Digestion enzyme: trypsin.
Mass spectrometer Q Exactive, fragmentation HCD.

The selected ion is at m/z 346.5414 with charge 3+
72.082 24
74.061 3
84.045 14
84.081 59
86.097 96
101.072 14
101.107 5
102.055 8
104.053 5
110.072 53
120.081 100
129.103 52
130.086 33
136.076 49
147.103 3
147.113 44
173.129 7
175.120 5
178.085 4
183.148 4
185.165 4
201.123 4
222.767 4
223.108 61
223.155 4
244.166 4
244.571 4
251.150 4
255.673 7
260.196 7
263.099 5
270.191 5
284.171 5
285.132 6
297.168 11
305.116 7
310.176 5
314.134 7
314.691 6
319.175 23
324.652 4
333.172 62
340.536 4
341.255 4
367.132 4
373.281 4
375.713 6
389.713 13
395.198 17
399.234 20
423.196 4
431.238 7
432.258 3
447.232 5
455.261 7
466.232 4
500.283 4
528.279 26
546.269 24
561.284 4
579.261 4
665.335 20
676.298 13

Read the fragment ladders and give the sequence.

A neutral mass of 1036.602 Da follows from the precursor at m/z 346.5414 with charge 3+.

The y ladder begins at 19.018 (water plus a proton) and is read from the C-terminus:
y1 147.113: +128.095 = K
y2 260.196: +113.083 = L/I
y3 373.281: +113.085 = L/I
From the last y ion up to MH+: 664.33 = a stretch of undetermined residues

Reading from the N-terminal end, the b series starts at a proton (1.007):
b2 270.191: +269.184 = possibly L/I + R (order not shown)
b3 399.234: +129.043 = E
b4 528.279: +129.045 = E
b5 665.335: +137.056 = H
From the last b ion up to MH+ less water: 354.26 = a stretch of undetermined residues

Sequence with mass gaps: (269.184 Da)EEHLLK. Each L may be isoleucine.

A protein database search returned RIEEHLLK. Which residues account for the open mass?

269.184 = RI (calculated 269.185)
Whole peptide: calculated 1036.603 Da, measured 1036.602.

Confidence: 99%
Ion assignments: 147.113: y1+, 74.061: y1++, 260.196: y2+, 373.281: y3+, 255.673: y4++, 270.191: b2+, 399.234: b3+, 528.279: b4+, 665.335: b5+, 333.172: b5++, 389.713: b6++, 129.103: y1-H2O+, 130.086: y1-NH3+, 375.713: y6-H2O++, 432.258: y7-H2O++, 500.283: a4+, 340.536: parent-H2O+++, 84.045: immonium E-H2O, 84.081: immonium K-NH3, 86.097: immonium L/I, 101.107: immonium K, 102.055: immonium E, 110.072: immonium H